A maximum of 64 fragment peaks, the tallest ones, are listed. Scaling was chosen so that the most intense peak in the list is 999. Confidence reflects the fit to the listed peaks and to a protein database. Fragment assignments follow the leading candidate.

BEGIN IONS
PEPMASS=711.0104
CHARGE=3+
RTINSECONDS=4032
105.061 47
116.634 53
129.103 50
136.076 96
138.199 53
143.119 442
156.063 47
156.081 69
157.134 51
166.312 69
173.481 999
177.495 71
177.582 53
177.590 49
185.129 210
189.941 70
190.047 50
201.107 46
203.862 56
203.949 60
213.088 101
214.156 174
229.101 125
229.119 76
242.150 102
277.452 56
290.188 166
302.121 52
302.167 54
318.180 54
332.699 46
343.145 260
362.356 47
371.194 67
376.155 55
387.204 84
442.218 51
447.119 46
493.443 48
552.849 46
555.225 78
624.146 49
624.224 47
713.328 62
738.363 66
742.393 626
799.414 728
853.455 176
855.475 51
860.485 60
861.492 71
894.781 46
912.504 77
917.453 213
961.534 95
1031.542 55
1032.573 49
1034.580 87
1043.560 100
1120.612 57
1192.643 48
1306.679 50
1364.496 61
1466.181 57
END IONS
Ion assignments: [(742.393, "y6"), (143.119, "a1"), (343.145, "int PMN"), (214.156, "a2"), (242.150, "b2"), (1043.560, "y9"), (136.076, "Y immonium"), (555.225, "int PMNPD"), (371.194, "b3"), (713.328, "b6"), (376.155, "int PDY"), (855.475, "y7"), (129.103, "y1-H2O")]
Assignment: [Carbamidomethyl]-LAEPMNPDYSTLPPHTYK
Estimated confidence: very low
Close rivals: LAE[Carbamidomethyl]PMNPDYSTLPPHTYK (very low)
The fragments leave the site open.

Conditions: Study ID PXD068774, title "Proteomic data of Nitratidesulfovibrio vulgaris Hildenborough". The analysed material came from Nitratidesulfovibrio vulgaris str. Hildenborough. Conditions of this sample: strain: Hildenborough DSM 644; material: whole cell pellet; treatment: no sulfamethoxazole; dose: 0 µM; medium: hydrogen, acetate, sulfate; time: day 31, late stationary phase; extract: tryptic digest of crude extract. The enzyme used for digestion was trypsin. Acquisition: HCD on Orbitrap Fusion.